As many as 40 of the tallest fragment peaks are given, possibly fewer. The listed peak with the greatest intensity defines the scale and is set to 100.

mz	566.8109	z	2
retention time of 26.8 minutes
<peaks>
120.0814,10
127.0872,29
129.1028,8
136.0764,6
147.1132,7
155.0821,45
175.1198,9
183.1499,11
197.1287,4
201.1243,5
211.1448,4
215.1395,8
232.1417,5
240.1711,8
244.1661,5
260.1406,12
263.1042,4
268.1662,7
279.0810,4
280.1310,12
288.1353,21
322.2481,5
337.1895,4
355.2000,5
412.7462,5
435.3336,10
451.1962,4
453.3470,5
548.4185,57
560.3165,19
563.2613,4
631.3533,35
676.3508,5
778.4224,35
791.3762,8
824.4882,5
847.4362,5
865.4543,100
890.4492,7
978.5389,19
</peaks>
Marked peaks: 120.0814: Imm-F, 127.0872: a_2, 155.0821: b_2, 175.1198: y_1, 183.1499: PI-CO internal, 201.1243: IS internal, 211.1448: PI internal, 232.1417: y_2, 240.1711: a_3, 268.1662: b_3, 337.1895: b_4-H2O, 355.2000: b_4, 560.3165: y_5, 631.3533: y_6, 778.4224: y_7, 847.4362: y_8-H2O, 865.4543: y_8, 978.5389: y_9
Assignment: GPISFASQLGR
Certainty: secure
Modified residues: none
Elemental formula: C50H81N15O15
Theoretical neutral mass: 1131.6037 Da
Explained intensity: 63%
Measured neutral mass: 1131.607 Da
Residues the ladder does not order: G1-P2, S7-L9

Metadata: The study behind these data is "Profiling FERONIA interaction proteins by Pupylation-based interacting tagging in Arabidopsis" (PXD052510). Biological source: Arabidopsis thaliana. The study profiles proteins interacting with the receptor kinase FERONIA in Arabidopsis using pupylation-based proximity tagging (PUP-IT) with FLAG-PupE enrichment. Protoplasts transiently expressing FER-PafA (or PafA alone) and seedlings or flowers of an estradiol-inducible PUP-IT FER transgenic line (estradiol versus DMSO) were analysed in triplicate. The sample: strain: Col-0; extract: anti-FLAG immunoprecipitation of pupylated proteins. The sample was digested using trypsin. MS2 spectra: HCD, acquired on Orbitrap Fusion Lumos.